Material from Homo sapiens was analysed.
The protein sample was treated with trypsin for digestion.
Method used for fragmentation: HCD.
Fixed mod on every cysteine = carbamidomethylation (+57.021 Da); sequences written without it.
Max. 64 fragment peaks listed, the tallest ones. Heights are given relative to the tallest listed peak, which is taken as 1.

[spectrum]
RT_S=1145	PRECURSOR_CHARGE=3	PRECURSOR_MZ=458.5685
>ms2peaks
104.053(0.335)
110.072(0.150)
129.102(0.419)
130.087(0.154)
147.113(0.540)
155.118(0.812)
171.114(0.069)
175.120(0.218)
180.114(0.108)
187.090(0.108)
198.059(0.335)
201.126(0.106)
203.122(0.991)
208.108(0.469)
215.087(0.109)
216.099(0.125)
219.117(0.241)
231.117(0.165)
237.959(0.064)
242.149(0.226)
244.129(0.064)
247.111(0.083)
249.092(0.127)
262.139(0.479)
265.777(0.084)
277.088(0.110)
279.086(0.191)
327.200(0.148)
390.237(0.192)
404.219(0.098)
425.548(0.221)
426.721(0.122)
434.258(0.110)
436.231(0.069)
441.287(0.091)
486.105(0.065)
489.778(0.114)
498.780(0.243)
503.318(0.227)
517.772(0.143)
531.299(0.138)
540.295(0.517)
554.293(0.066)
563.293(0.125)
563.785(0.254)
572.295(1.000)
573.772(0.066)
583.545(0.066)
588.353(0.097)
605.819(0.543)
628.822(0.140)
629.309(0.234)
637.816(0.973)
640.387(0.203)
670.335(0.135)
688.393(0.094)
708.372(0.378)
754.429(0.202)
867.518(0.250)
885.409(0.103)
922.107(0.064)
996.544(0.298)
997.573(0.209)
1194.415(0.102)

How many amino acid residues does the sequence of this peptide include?
11 residues.

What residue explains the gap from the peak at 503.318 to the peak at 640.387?
A residue mass of 137.059, that of histidine (H), matches the observed gap of 137.069.

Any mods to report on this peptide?
Affirmative: oxidation on M3.

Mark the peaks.
104.053 [immonium M] | 110.072 [immonium H] | 129.102 [y1-H2O] | 130.087 [y1-NH3] | 147.113 [y1] | 203.122 [a2] | 231.117 [b2] | 244.129 [y2-H2O] | 249.092 [int M[+15.9949]E-CO] | 262.139 [y2] | 277.088 [int M[+15.9949]E] | 279.086 [int MM[+15.9949]] | 390.237 [y3] | 425.548 [y10³⁺] | 434.258 [y7²⁺] | 489.778 [y8-H2O²⁺] | 498.780 [y8²⁺] | 503.318 [y4] | 540.295 [y9-CH4SO²⁺] | 563.293 [y9-H2O²⁺] | 563.785 [y9-NH3²⁺] | 572.295 [y9²⁺] | 605.819 [y10-CH4SO²⁺] | 628.822 [y10-H2O²⁺] | 629.309 [y10-NH3²⁺] | 637.816 [y10²⁺] | 640.387 [y5] | 754.429 [y6] | 867.518 [y7] | 996.544 [y8]

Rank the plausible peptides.
1. VMM[+15.9949]ELNHLKDK [99%]